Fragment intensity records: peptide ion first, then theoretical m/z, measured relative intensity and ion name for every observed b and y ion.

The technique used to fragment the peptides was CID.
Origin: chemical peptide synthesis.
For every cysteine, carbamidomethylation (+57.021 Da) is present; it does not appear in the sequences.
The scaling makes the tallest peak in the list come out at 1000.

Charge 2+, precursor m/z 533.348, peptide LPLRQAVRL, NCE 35
x 778.4934, y 40, ann b7 / x 586.3671, y 30, ann y5 / x 480.3293, y 10, ann b4
x 476.8062, y 1000, ann y8++ / x 467.8009, y 100, ann b8++ / x 458.3085, y 10, ann y4

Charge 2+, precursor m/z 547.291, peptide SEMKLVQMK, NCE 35
x 947.4689, y 70, ann b8 / x 877.4998, y 220, ann y7 / x 816.4284, y 80, ann b7
x 746.4593, y 270, ann y6 / x 688.3698, y 120, ann b6 / x 618.3643, y 500, ann y5
x 589.3014, y 110, ann b5 / x 505.2803, y 250, ann y4 / x 503.7748, y 50, ann y8++
x 476.2173, y 40, ann b4 / x 474.2381, y 40, ann b8++ / x 439.2535, y 1000, ann y7++
x 408.7178, y 10, ann b7++ / x 406.2119, y 80, ann y3 / x 373.7333, y 50, ann y6++
x 348.1224, y 40, ann b3 / x 344.6885, y 10, ann b6++ / x 278.1533, y 90, ann y2
x 217.0819, y 150, ann b2

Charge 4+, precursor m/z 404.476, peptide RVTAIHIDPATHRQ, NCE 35
x 709.3740, y 10, ann y6 / x 678.4045, y 10, ann b6 / x 612.3212, y 10, ann y5
x 541.2841, y 210, ann y4 / x 537.7756, y 150, ann y9++ / x 502.2878, y 60, ann b9++
x 490.2759, y 40, ann b13+++ / x 469.2462, y 90, ann y8++ / x 453.7614, y 1000, ann b8++
x 440.2365, y 60, ann y3 / x 428.2616, y 40, ann b4 / x 412.7041, y 10, ann y7++
x 396.2480, y 30, ann b7++ / x 358.8528, y 60, ann y9+++ / x 355.1906, y 590, ann y6++
x 339.7059, y 150, ann b6++ / x 303.1775, y 30, ann y2 / x 271.1765, y 30, ann b5++
x 220.6219, y 20, ann y3++

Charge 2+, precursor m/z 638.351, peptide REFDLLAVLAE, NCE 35
x 1128.6411, y 30, ann b10 / x 1057.6040, y 160, ann b9 / x 944.5200, y 380, ann b8
x 845.4516, y 110, ann b7 / x 774.4145, y 70, ann b6 / x 661.3304, y 20, ann b5
x 615.3712, y 20, ann y6 / x 564.8242, y 1000, ann b10++ / x 548.2463, y 10, ann b4
x 529.3057, y 740, ann b9++ / x 502.2871, y 40, ann y5 / x 472.7636, y 250, ann b8++
x 431.2500, y 40, ann y4 / x 423.2294, y 20, ann b7++ / x 332.1816, y 110, ann y3
x 219.0975, y 50, ann y2

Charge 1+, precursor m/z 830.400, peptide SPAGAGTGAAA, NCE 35
x 743.3682, y 14, ann y10 / x 741.3526, y 1000, ann b10 / x 670.3155, y 507, ann b9
x 646.3155, y 174, ann y9 / x 599.2784, y 72, ann b8 / x 575.2784, y 188, ann y8
x 542.2569, y 101, ann b7 / x 518.2569, y 87, ann y7 / x 447.2198, y 174, ann y6
x 441.2092, y 43, ann b6 / x 384.1878, y 101, ann b5

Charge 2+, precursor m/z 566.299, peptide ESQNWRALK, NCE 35
x 985.4850, y 800, ann b8 / x 872.4009, y 200, ann b7 / x 801.3638, y 133, ann b6
x 787.4573, y 333, ann y6 / x 673.4144, y 267, ann y5 / x 501.7776, y 1000, ann y8++
x 493.2462, y 67, ann b8++ / x 487.3351, y 267, ann y4 / x 458.2616, y 200, ann y7++
x 331.2340, y 133, ann y3 / x 260.1969, y 67, ann y2

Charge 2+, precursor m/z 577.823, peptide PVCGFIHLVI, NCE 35
x 1023.5444, y 30, ann b9 / x 958.5179, y 140, ann y8 / x 924.4760, y 80, ann b8
x 811.3920, y 80, ann b7 / x 798.4872, y 40, ann y7 / x 674.3331, y 60, ann b6
x 594.3973, y 10, ann y5 / x 561.2490, y 30, ann b5 / x 512.2759, y 860, ann b9++
x 481.3133, y 50, ann y4 / x 479.7626, y 10, ann y8++ / x 462.7416, y 1000, ann b8++
x 414.1806, y 20, ann b4 / x 406.1996, y 400, ann b7++ / x 357.1591, y 40, ann b3
x 231.1703, y 30, ann y2 / x 197.1284, y 40, ann b2

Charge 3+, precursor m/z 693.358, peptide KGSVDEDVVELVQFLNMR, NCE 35
x 1270.6525, y 70, ann b12 / x 1171.5841, y 160, ann b11 / x 1149.6085, y 20, ann y9
x 1058.5000, y 210, ann b10 / x 1020.5659, y 30, ann y8 / x 975.4855, y 20, ann y17++
x 952.4771, y 240, ann b17++ / x 946.9747, y 20, ann y16++ / x 929.4575, y 100, ann b9
x 907.4818, y 130, ann y7 / x 903.4587, y 10, ann y15++ / x 886.9569, y 330, ann b16++
x 853.9246, y 20, ann y14++ / x 830.3890, y 1000, ann b8 / x 808.4134, y 540, ann y6
x 773.3934, y 660, ann b14++ / x 731.8898, y 20, ann y12++ / x 731.3206, y 30, ann b7
x 699.8592, y 70, ann b13++ / x 680.3549, y 410, ann y5 / x 674.3763, y 50, ann y11++
x 635.8299, y 350, ann b12++ / x 624.8421, y 20, ann y10++ / x 616.2937, y 40, ann b6
x 586.2957, y 420, ann b11++ / x 575.3079, y 50, ann y9++ / x 533.2864, y 320, ann y4
x 529.7537, y 190, ann b10++ / x 510.7866, y 20, ann y8++ / x 487.2511, y 20, ann b5
x 465.2324, y 30, ann b9++ / x 454.2446, y 30, ann y7++ / x 420.2024, y 680, ann y3
x 404.7104, y 60, ann y6++ / x 372.2242, y 110, ann b4 / x 306.1594, y 130, ann y2
x 267.1469, y 10, ann y4++

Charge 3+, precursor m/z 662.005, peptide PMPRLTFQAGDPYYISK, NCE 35
x 1214.5986, y 10, ann b11 / x 1013.4938, y 60, ann y9 / x 971.5131, y 20, ann b8
x 943.9771, y 70, ann y16++ / x 942.4567, y 110, ann y8 / x 885.4352, y 30, ann y7
x 878.4568, y 1000, ann y15++ / x 875.9347, y 40, ann b15++ / x 843.4545, y 30, ann b7
x 819.3927, y 30, ann b14++ / x 770.4083, y 200, ann y6 / x 696.3862, y 20, ann b6
x 644.8140, y 60, ann y11++ / x 607.8030, y 170, ann b11++ / x 571.2798, y 20, ann y10++
x 550.2895, y 20, ann b10++ / x 521.7787, y 70, ann b9++ / x 510.2922, y 10, ann y4
x 507.2505, y 20, ann y9++ / x 486.2602, y 80, ann b8++ / x 385.7078, y 40, ann y6++
x 347.2289, y 10, ann y3 / x 234.1448, y 10, ann y2 / x 229.1005, y 50, ann b2

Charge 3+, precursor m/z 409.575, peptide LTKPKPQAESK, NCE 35
x 884.4836, y 145, ann y8 / x 787.4308, y 36, ann y7 / x 659.3359, y 470, ann y6
x 568.3817, y 36, ann b5 / x 562.2831, y 301, ann y5 / x 557.3168, y 855, ann y10++
x 540.8060, y 145, ann b10++ / x 506.7929, y 1000, ann y9++ / x 497.2900, y 795, ann b9++
x 442.7455, y 952, ann y8++ / x 440.2867, y 24, ann b4 / x 434.2245, y 96, ann y4
x 432.7687, y 12, ann b8++ / x 394.2191, y 36, ann y7++ / x 343.2340, y 36, ann b3
x 333.2209, y 253, ann b6++ / x 330.1716, y 169, ann y6++ / x 234.1448, y 626, ann y2
x 217.6159, y 36, ann y4++ / x 215.1390, y 229, ann b2 / x 147.1128, y 36, ann y1

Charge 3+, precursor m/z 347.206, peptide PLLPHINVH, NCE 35
x 785.4669, y 20, ann b7 / x 716.3839, y 160, ann y6 / x 671.4239, y 20, ann b6
x 619.3311, y 70, ann y5 / x 558.3398, y 160, ann b5 / x 482.2722, y 700, ann y4
x 471.7796, y 850, ann y8++ / x 442.7713, y 220, ann b8++ / x 421.2809, y 260, ann b4
x 415.2376, y 910, ann y7++ / x 393.2371, y 630, ann b7++ / x 369.1881, y 210, ann y3
x 358.6956, y 1000, ann y6++ / x 336.2156, y 130, ann b6++ / x 324.2282, y 150, ann b3
x 310.1692, y 810, ann y5++ / x 279.6736, y 650, ann b5++ / x 255.1452, y 70, ann y2
x 241.6397, y 60, ann y4++ / x 211.1441, y 940, ann b2 / x 185.0977, y 20, ann y3++
x 156.0768, y 460, ann y1